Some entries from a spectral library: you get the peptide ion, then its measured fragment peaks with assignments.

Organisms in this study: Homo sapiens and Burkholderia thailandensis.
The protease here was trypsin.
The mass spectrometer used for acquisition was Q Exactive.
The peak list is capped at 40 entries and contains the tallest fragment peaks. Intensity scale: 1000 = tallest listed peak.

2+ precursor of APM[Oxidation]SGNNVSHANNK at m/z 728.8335
129.102,128 = y1-H2O
141.102,350 = a2
169.097,231 = b2
245.095,203 = int. PM[Oxidation]
261.156,196 = y2
375.199,408 = y3
403.165,133 = b4
446.237,359 = y4
583.296,235 = y5
612.790,126
613.678,117
627.384,136
630.966,177
634.839,146
635.145,134
637.818,117
641.651,181
644.778,259
645.288,134
650.471,164
652.313,127 = y6-H2O
652.804,124
653.299,149 = y6-NH3
658.531,194
661.316,386 = y13-CH4SO++
661.817,442 = y13-CH4SO++ isotope
670.327,555 = y6
684.799,180 = y13-NH3++
687.830,145
688.327,391
693.316,659 = y13++
696.834,1000 = parent-CH4SO++
719.828,218 = parent-H2O++
720.324,431 = parent-NH3++
769.395,129 = y7
787.342,132 = b8
1054.502,266 = y10
1124.504,148 = y11-NH3
1141.538,421 = y11
1288.584,172
Match confidence: secure